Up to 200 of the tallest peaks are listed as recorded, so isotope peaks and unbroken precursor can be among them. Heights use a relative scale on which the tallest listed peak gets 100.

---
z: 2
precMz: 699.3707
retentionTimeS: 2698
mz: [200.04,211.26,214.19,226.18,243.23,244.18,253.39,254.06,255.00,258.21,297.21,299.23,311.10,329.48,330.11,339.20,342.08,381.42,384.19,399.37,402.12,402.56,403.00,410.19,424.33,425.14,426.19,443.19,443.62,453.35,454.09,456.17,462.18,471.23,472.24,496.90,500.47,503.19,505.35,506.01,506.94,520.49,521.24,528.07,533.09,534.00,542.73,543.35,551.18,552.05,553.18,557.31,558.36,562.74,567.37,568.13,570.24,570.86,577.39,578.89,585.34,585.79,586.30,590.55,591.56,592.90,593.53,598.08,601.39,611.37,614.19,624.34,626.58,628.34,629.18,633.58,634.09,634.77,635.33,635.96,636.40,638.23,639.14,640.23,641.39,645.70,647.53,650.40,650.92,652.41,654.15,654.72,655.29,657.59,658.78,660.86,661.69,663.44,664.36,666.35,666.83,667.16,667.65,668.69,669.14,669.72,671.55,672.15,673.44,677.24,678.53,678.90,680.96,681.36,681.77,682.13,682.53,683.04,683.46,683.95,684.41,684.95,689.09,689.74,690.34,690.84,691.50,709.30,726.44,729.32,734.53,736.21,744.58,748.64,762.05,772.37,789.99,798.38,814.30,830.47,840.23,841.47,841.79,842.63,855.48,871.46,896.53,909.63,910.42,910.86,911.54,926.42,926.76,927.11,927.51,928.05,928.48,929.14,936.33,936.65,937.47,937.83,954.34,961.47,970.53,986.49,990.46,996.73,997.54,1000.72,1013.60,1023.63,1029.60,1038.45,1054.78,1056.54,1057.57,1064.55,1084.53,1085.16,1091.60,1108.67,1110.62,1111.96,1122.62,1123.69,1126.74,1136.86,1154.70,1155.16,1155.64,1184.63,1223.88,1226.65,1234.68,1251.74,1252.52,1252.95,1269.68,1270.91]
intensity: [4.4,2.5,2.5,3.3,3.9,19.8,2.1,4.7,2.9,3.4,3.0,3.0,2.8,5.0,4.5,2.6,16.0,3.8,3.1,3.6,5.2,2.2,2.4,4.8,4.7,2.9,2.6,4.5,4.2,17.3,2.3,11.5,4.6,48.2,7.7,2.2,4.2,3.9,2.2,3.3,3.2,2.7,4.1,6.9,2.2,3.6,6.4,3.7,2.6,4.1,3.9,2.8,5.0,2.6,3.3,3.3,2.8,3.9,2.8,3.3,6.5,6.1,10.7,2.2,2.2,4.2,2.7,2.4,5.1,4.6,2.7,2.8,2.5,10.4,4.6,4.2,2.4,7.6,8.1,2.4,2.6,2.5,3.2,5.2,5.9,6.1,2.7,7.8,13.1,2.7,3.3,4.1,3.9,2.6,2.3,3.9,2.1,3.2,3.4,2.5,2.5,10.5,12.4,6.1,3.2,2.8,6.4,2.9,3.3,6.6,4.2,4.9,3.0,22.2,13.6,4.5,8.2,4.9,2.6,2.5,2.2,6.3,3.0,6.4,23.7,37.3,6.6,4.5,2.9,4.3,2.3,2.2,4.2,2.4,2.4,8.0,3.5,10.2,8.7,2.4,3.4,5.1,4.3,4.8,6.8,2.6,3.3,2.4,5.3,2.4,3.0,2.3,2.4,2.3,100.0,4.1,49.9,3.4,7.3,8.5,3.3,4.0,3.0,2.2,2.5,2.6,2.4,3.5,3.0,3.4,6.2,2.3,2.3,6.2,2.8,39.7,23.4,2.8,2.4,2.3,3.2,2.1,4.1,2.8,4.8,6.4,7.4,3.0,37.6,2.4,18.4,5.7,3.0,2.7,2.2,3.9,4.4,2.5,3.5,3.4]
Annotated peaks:
- 462.18: y3 +WEK
- 830.47: y7
- 927.51: y8 +P
- 1056.54: y9 +E
- 1184.63: y10 +K
- 628.34: y11²⁺ +A
- 214.19: b3 +AAA
- 342.08: b4 +K
- 471.23: b5 +E
- 726.44: b8 +PTG
- 936.65: b10 +PI
- 1122.62: b11 +W
- 453.35: b5-H2O
- 690.84: prec-H2O²⁺
- 472.24: b5 M+1
- 937.47: b10 M+1
- 1057.57: y9 M+1
Proposed sequence: AAAKEPTGPIWEK
Match confidence: very high
PTMs: none; Chemical formula: C64H100N16O19; Calculated mass: 1396.7351 Da; Intensity explained: 27%; Bond coverage: 8 of 12; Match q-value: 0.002; Protein match: 60S ribosomal protein L7a (AB1Y20_004130, A0AB34J8A0); Location: 25-37; Protein's organism: Prymnesium parvum; Residues whose order the peaks leave open: T7-G8, P9-I10, E12-K13

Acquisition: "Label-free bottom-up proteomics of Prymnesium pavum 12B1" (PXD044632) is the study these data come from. Organism of origin: Prymnesium parvum. Protease: trypsin. Instrument: Orbitrap Fusion, CID. Fragment tolerance: 0.5 m/z.